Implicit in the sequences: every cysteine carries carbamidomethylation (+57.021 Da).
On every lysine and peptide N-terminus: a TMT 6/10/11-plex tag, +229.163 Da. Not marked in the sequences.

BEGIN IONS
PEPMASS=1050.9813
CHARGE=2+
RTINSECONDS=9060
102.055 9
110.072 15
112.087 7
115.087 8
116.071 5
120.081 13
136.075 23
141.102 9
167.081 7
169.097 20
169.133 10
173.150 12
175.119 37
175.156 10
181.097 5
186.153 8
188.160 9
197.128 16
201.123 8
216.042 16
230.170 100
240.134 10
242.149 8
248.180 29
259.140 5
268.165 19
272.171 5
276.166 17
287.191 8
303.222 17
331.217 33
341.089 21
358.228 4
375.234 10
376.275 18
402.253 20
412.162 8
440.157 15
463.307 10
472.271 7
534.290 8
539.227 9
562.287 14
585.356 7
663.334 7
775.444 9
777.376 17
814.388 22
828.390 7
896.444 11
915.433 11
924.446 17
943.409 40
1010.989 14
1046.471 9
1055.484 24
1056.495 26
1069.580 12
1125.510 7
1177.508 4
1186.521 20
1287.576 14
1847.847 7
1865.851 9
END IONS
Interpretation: TACTNFMMTPY[Phospho]VVTR
Probability: 0.99
Alternative assignments: none found
Modifications: phosphorylation on Y11
Elemental formula: C85[13C]4H143N21[15N]O28PS3
Precursor error: +1.6 ppm
Explained intensity: 56%
Bond coverage: 12 of 14
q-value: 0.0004
Protein match: Mitogen-activated protein kinase 9 (Mapk9, Q9WTU6)
Position in protein: 175-189
Observed mass: 2099.948 Da
What each peak is:
230.170	cleaved tag
175.119	y1
331.217	b1
1056.495	b7 isotope
1055.484	b7
136.075	Y immonium
814.388	y6
402.253	b2
1186.521	b8
777.376	b5
924.446	b6
303.222	a1
276.166	y2
216.042	Y(ph) immonium
440.157	internal PY[Phospho]V
1287.576	b9
562.287	b3
120.081	F immonium
915.433	y7
896.444	a6
375.234	y3
1046.471	y8
539.227	internal PY[Phospho]VV
534.290	a3
663.334	b4
112.087	R-NH3 immonium
259.140	y2-NH3
1177.508	y9

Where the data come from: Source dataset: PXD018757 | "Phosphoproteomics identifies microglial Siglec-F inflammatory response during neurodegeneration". The material is from Mus musculus. Recorded for this sample: method: TMT labelled, phosphopeptide enrichment, LC-MS/MS; extract: phosphotyrosine enrichment. The digestion used trypsin. Frag. method: HCD.